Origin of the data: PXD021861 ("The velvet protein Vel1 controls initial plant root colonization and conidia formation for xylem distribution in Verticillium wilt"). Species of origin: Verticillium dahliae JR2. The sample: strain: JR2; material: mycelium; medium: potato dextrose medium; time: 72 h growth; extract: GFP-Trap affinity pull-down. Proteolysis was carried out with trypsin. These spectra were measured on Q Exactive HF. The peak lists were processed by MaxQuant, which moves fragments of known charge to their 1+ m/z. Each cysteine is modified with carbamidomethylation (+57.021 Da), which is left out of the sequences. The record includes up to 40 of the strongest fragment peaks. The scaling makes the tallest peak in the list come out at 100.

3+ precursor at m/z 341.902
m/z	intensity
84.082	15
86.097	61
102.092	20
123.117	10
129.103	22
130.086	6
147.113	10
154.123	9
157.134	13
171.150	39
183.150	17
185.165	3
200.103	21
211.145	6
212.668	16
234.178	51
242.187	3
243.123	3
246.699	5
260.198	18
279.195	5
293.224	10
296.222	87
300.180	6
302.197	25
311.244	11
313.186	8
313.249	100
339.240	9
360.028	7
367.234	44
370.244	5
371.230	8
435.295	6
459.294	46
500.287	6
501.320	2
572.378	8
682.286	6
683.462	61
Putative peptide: IKPIIAQLK
Reliability: confident, 99%
Molecular formula: C49H90N12O11 | Calculated mass: 1022.6852 Da | Share of listed intensity explained: 29% | Observed mass: 1022.684 Da
Peak annotations:
84.082,imm(K-NH3)
86.097,imm(L/I)
129.103,y1-H2O
130.086,y1-NH3
147.113,y1
242.187,b2
260.198,y2
311.244,a3
313.186,int. IAQ
339.240,b3
370.244,y3-H2O
371.230,y3-NH3
435.295,b4-NH3
459.294,y4
572.378,y5